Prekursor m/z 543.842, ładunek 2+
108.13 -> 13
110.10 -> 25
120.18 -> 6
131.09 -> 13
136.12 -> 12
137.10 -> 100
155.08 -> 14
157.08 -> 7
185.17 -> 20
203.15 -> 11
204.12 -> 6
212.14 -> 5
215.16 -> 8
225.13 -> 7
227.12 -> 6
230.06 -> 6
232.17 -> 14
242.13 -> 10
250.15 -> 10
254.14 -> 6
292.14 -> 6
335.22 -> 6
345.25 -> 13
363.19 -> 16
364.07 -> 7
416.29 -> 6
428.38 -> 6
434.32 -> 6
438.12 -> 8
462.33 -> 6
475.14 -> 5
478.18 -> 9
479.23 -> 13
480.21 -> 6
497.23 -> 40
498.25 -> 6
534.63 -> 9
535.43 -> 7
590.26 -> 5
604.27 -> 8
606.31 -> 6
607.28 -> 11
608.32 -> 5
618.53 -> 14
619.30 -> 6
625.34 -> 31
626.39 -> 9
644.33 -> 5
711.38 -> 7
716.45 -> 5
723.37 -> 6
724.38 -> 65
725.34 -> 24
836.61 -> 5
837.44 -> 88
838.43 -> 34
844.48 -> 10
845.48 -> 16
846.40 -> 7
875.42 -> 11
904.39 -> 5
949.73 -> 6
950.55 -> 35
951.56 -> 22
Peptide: K[Label:13C(6)15N(2)]LIVQPNTR[Label:13C(6)15N(4)]
Confidence in the match: secure, 99%
Mods: a heavy SILAC label on K1 and a heavy SILAC label on R9 | Matched intensity: 52% | Bond coverage: 6 of 8 | Organism: Homo sapiens | Precursor neutral mass: 1085.669 Da | Stretches of unproven order: P6-T8
Annotation:
185.17 y1
232.17 b2-H2O
250.15 b2
345.25 b3-H2O
363.19 b3
434.32 a4
462.33 b4
479.23 y4-H2O
497.23 y4
498.25 y4 isotope
534.63 parent-H2O++
590.26 b5
607.28 y5-H2O
625.34 y5
626.39 y5 isotope
724.38 y6
725.34 y6 isotope
837.44 y7
838.43 y7 isotope
950.55 y8
951.56 y8 isotope

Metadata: Source species: Homo sapiens. Acquired on Orbitrap Fusion. Fragment m/z values are accurate only to about 0.5.